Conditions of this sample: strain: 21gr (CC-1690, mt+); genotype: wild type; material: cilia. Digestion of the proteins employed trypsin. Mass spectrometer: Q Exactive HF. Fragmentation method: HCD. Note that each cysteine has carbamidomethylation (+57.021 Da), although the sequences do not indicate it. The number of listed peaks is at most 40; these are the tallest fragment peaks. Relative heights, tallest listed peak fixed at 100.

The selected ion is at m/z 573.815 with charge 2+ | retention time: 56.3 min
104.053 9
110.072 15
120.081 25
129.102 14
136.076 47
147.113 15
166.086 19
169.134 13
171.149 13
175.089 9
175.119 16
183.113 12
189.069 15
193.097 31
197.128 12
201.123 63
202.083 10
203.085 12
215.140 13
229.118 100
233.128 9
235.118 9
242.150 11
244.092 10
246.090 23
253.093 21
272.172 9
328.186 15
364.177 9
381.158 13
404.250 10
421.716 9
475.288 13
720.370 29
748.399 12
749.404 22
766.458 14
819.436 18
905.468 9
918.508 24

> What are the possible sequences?
VEVVNMAGTVK
Confidence: almost certain, 99%
Alternative assignments: n/a

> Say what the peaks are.
mz,ion
104.053,imm(M)
129.102,y_1-H2O
147.113,y_1
201.123,a_2
229.118,b_2
328.186,b_3
404.250,y_4
475.288,y_5
720.370,y_7
819.436,y_8
918.508,y_9